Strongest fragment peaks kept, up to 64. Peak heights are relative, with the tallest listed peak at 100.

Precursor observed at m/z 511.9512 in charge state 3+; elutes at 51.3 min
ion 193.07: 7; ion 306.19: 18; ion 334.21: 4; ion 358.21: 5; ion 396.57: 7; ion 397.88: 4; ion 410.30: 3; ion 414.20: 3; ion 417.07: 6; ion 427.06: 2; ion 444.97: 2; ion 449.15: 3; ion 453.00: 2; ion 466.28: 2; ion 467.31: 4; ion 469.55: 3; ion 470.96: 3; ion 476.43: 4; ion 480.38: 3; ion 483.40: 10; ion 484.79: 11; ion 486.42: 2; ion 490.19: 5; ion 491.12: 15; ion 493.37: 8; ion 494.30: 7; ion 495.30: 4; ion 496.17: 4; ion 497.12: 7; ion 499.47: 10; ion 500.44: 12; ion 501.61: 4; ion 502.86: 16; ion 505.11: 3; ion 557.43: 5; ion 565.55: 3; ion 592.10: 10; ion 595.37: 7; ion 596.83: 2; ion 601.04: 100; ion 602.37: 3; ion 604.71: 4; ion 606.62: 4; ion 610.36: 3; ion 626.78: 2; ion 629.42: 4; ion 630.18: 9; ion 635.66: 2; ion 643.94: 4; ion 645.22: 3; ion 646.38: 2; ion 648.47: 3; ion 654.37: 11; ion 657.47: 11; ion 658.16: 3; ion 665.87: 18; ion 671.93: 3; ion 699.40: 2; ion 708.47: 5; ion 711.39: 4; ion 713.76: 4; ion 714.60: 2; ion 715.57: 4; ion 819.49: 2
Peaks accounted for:
601.04,y10++
306.19,a2
657.47,y11++
592.10,y10-H2O++
630.18,b10++
193.07,a1
334.21,b2
819.49,b6
Leading candidate: [Carbamidomethyl]-YLSERIPTLQTR
Assignment confidence: 0.55
Competing matches: another sequence or form, probability 0.45
Neutral mass: 1532.832 Da

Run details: The specimen is from Mus musculus. Sample conditions: strain: C57BL/6J; material: soleus muscle; treatment: hindlimb unloading. The proteins had been digested by trypsin. Instrument | LTQ Orbitrap Elite. The fragment scans are low resolution (about ±0.5 m/z).